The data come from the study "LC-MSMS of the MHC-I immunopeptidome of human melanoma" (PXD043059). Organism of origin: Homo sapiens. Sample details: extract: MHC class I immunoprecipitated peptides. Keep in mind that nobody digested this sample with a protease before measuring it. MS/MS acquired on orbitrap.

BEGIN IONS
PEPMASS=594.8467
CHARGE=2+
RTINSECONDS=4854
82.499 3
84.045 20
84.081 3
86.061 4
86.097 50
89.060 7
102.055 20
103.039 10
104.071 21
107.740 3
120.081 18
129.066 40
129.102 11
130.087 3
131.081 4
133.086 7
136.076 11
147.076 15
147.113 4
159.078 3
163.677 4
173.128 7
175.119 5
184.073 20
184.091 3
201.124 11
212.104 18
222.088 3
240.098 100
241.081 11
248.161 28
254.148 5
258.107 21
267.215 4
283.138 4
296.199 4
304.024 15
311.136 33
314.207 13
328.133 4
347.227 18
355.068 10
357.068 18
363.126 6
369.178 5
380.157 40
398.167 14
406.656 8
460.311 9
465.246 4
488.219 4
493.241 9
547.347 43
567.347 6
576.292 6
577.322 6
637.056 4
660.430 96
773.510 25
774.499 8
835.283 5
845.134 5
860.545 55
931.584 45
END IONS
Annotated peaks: 147.113 (y1+), 248.161 (y2+), 347.227 (y3+), 460.311 (y4+), 547.347 (y5+), 660.430 (y6+), 773.510 (y7+), 860.545 (y8+), 931.584 (y9+), 258.107 (b2+), 129.102 (y1-H2O+), 130.087 (y1-NH3+), 240.098 (b2-H2O+), 241.081 (b2-NH3+), 311.136 (b3-H2O+), 398.167 (b4-H2O+), 102.055 (a1+), 131.081 (int. AS-CO), 159.078 (int. AS), 173.128 (int. SI-CO), 201.124 (int. SI), 296.199 (int. SIL-H2O), 314.207 (int. SIL), 84.045 (immonium E-H2O), 84.081 (immonium K-NH3), 86.097 (immonium L/I)
Candidate sequences:
- EQASILSLVTK - secure, 99%
PTMs: none
Molecular formula: C52H93N13O18
Monoisotopic mass: 1187.6762 Da
Precursor error: +2.3 ppm
Matched intensity: 64%
Backbone bonds with an ion: 9 of 10
From protein: Interleukin enhancer-binding factor 2 (ILF2, Q12905)
Location: 70-80
Protein's organism: Homo sapiens
Precursor neutral mass: 1187.679 Da
Stretches of unproven order: E1-Q2